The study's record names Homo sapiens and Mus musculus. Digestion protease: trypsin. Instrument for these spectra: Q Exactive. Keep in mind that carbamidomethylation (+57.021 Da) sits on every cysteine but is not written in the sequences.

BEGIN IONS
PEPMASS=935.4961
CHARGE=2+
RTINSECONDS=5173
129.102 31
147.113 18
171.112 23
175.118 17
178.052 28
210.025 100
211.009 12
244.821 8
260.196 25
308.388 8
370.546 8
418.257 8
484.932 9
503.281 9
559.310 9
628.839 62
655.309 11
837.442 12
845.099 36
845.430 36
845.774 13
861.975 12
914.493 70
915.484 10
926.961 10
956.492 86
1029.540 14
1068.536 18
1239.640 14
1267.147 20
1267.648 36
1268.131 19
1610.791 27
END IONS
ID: LIGRTWNDPSVQQDIK, probability 90%
Elemental formula: C82H132N24O26
Calculated monoisotopic mass: 1868.9745 Da
Error: +1.7 ppm
Intensity explained: 34%
Cleavages seen: 5 of 15
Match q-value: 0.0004
Explained peaks: b(8)+ at 956.492; y(8)+ at 914.493; y(1)-H2O+ at 129.102; b(14)+ at 1610.791; y(2)+ at 260.196; y(1)+ at 147.113; b(11)+ at 1239.640; y(4)+ at 503.281